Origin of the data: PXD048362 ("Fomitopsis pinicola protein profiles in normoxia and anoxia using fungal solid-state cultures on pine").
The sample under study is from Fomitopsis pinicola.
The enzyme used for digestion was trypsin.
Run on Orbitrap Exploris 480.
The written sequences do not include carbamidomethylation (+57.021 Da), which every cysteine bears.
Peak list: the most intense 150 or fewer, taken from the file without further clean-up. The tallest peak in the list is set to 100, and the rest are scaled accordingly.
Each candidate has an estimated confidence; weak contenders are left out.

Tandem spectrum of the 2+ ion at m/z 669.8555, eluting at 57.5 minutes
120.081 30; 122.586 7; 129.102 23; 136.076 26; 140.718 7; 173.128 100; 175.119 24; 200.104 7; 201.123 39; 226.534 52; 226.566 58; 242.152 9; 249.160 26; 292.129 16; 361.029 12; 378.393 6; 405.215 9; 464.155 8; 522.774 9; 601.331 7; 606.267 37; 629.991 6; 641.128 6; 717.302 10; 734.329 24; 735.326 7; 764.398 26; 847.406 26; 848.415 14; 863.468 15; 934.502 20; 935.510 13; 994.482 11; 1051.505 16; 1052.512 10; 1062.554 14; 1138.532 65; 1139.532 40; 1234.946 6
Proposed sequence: YLQAVYSLPER (high, 99%)
Modifications: none; Monoisotopic mass: 1337.6980 Da; Mass error: -1.1 ppm; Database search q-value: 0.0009; Protein: Pep3/Vps18/deep orange domain-containing protein (FOMPIDRAFT_1058332, S8EKX3); Position in protein: 206-216; Neutral mass: 1337.696 Da; Residues whose order the peaks leave open: Y1-L2, S7-E10
Annotated peaks: [(175.119, "y1"), (601.331, "y5"), (764.398, "y6"), (863.468, "y7"), (934.502, "y8"), (1062.554, "y9"), (405.215, "b3"), (522.774, "y9-18^2"), (249.160, "a2"), (136.076, "immonium Y"), (935.510, "y8 13C")]
Likely also present: TVSGFLQGMQDR, charge 2, m/z 669.83; its peaks: b2 201.123, y5 606.267, y6 734.329, y7 847.406, y8 994.482, y9 1051.505, y10 1138.532